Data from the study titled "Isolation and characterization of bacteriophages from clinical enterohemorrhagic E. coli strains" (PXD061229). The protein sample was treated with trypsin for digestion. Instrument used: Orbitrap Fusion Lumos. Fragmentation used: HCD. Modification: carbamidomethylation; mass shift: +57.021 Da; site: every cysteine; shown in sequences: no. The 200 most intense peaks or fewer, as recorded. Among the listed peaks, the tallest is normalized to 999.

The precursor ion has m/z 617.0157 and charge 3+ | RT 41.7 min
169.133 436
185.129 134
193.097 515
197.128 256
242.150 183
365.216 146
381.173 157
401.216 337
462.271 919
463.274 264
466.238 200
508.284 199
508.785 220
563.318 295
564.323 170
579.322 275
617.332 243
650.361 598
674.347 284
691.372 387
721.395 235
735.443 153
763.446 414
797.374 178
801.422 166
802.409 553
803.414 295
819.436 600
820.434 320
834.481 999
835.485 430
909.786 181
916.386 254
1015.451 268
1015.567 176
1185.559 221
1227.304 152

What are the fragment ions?
365.216 = y3; 462.271 = y4; 563.318 = y5; 691.372 = y6; 819.436 = y7; 1015.567 = y9; 508.284 = y9 2+; 466.238 = b4; 579.322 = b5; 650.361 = b6; 763.446 = b7; 834.481 = b8; 674.347 = y6-NH3; 801.422 = y7-H2O; 802.409 = y7-NH3; 401.216 = y7-H2O 2+; 169.133 = int PV-CO; 185.129 = int IA; 197.128 = int PV; 463.274 = y4 iso1; 508.785 = y9 2+ iso1; 564.323 = y5 iso1; 803.414 = y7-NH3 iso1; 820.434 = y7 iso1; 835.485 = b8 iso1

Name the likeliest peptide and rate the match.
LNTHIALAPVQQTPAFK 99%

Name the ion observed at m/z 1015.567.
mz=1015.567; ion=y9; description=the last 9 residues (PVQQTPAFK), charge 1+